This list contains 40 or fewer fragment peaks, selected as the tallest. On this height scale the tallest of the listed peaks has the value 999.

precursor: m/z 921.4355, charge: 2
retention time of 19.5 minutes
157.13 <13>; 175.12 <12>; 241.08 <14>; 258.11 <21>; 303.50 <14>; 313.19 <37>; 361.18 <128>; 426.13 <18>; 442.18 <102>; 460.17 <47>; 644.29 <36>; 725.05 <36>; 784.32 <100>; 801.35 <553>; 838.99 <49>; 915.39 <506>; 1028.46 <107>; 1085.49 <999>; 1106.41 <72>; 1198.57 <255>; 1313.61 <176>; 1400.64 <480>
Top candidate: AIQESDIGINPNNDGER (secure, 99%)
PTMs: none; Chemical formula: C74H120N24O31; Matched intensity: 89%; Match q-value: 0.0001; From protein: Ribosome-recycling factor, chloroplastic (CHLRE_03g156050v5, A0A2K3DW10); Taxon: Chlamydomonas reinhardtii; Observed mass: 1840.856 Da
Ions assigned: 1085.49 -> y10 | 801.35 -> y7 | 915.39 -> y8 | 1400.64 -> y13 | 1198.57 -> y11 | 1313.61 -> y12 | 361.18 -> y3 | 784.32 -> y7-NH3 | 460.17 -> internal QESD | 313.19 -> b3 | 644.29 -> b6 | 258.11 -> internal QE | 157.13 -> a2 | 175.12 -> y1

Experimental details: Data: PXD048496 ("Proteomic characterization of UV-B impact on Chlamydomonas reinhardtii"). Organism(s): Chlamydomonas reinhardtii. Sample details: material: cells, membrane-enriched pellet; treatment: UV-B; time: 16 h; medium: High Salt Medium. Protease for the digest: trypsin. Mass spectrometer: Q Exactive HF.